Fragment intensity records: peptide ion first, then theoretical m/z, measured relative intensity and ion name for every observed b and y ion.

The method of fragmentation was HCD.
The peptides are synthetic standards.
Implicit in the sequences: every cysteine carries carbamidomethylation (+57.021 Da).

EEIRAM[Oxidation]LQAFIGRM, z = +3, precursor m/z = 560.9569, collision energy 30
259.092 7 b2
312.170 5 y5(2+)
363.181 43 y3
476.265 43 y4
528.278 7 b4
529.769 8 b9(2+)
623.333 70 y5
655.347 10 y11(2+)
694.370 100 y6
711.889 16 y12(2+)
746.350 16 b6
776.410 6 y13(2+)
822.429 17 y7
859.434 12 b7
935.513 6 y8
1058.530 9 b9

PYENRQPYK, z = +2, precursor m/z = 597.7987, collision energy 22
147.113 38 y1
261.123 66 b2
390.166 63 b3
407.229 51 y3
443.214 42 b7(2+)
524.746 100 b8(2+)
549.272 61 y8(2+)
788.369 84 b6
805.432 51 y6
934.474 92 y7
1048.485 73 b8

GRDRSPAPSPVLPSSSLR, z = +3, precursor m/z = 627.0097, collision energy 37
175.119 31 y1
214.130 3 b2
243.133 9 b4(2+)
286.649 6 b5(2+)
323.680 12 y6(2+)
329.157 6 b3
370.694 12 b7(2+)
419.220 6 b8(2+)
462.267 6 y4
462.736 12 b9(2+)
478.282 6 y9(2+)
511.262 6 b10(2+)
549.299 12 y5
560.797 31 b11(2+)
617.339 53 b12(2+)
646.352 100 y6
709.381 3 b14(2+)
752.897 3 b15(2+)
759.436 31 y7
775.936 9 y15(2+)
796.413 9 b16(2+)
833.450 6 y16(2+)
852.955 3 b17(2+)
858.504 9 y8
955.557 28 y9
1042.589 9 y10
1139.642 12 y11
1307.732 3 y13

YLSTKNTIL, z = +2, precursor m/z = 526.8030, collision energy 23
132.102 19 y1
245.186 4 y2
277.155 46 b2
364.187 5 b3
404.714 17 b7(2+)
461.256 14 b8(2+)
588.372 3 y5
593.329 1 b5
689.419 6 y6
707.372 2 b6
776.451 100 y7
808.420 51 b7
889.535 7 y8
921.504 31 b8

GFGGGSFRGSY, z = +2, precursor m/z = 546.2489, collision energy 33
182.081 10 y1
205.097 15 b2
262.119 5 b3
269.113 1 y2
319.140 2 b4
455.712 1 b10(2+)
482.236 3 y4
629.304 9 y5
716.336 10 y6
773.358 16 y7
830.379 23 y8
887.401 100 y9
910.417 2 b10